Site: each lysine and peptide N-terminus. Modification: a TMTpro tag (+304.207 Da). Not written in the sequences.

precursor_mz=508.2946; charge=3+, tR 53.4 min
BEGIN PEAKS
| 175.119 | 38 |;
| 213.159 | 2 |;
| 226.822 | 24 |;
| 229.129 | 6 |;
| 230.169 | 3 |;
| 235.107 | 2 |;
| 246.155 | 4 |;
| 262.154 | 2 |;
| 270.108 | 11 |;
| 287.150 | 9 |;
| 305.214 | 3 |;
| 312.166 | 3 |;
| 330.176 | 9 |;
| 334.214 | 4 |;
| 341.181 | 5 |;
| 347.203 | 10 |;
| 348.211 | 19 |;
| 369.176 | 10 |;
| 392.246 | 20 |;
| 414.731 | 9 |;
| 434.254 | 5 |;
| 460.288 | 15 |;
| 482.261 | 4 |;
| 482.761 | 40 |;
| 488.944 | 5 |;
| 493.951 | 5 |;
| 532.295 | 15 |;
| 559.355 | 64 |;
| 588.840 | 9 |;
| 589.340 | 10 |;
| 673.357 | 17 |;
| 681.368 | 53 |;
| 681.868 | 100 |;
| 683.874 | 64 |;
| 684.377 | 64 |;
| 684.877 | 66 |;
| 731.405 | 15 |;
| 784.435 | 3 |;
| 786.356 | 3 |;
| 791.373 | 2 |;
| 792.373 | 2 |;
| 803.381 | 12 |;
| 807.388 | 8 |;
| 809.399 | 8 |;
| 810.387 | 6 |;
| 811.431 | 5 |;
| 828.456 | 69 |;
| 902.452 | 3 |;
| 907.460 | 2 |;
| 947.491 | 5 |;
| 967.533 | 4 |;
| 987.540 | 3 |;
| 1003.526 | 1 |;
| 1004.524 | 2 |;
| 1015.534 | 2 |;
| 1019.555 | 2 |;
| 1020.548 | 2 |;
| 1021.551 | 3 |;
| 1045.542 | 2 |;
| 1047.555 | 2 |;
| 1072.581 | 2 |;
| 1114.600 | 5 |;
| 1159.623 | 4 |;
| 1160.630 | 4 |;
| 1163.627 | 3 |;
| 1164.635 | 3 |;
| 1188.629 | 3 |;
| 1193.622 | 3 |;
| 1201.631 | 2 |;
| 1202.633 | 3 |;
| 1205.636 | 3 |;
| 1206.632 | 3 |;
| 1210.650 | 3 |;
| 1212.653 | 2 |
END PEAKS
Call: SFRPGDVITAR (confident, 99%)
Molecular formula: C61[13C]7H112N18[15N]2O19 | Calculated mass: 1521.8588 Da | Bonds covered: 8 of 10 | Protein: Aminopeptidase (B9G79_06505, A0A1Z3N6X9) | Residues: 339-349 | Organism: Bdellovibrio bacteriovorus | Observed mass: 1521.862 Da | Order not fixed by the main ion series: F2-R3, G5-D6
Explained peaks: y1 (175.119) | y2-17 (229.129) | y2 (246.155) | PGD internal (270.108) | tag ion (305.214) | y3-17 (330.176) | y3 (347.203) | b3(2+) (348.211) | PGDV internal (369.176) | b1 (392.246) | y8(2+) (414.731) | y4 (460.288) | PGDVI internal (482.261) | b6(2+) (482.761) | b7(2+) (532.295) | y5 (559.355) | b8(2+) (588.840) | b8(2+) M+1 (589.340) | y7 (731.405) | y8-17 (811.431) | y8 (828.456) | b6-17 (947.491) | y9-17 (967.533) | y10-17 (1114.600)

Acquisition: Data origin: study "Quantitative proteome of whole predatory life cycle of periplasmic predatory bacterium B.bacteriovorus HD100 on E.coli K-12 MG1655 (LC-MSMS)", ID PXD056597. The sample was sourced from Bdellovibrio bacteriovorus HD100. Conditions of this sample: strain: HD100 and K-12 MG1655; material: cell pellet; genotype: wild type; medium: Ca/HEPES buffer. The enzyme used for digestion was trypsin. Recorded on Orbitrap Fusion Lumos.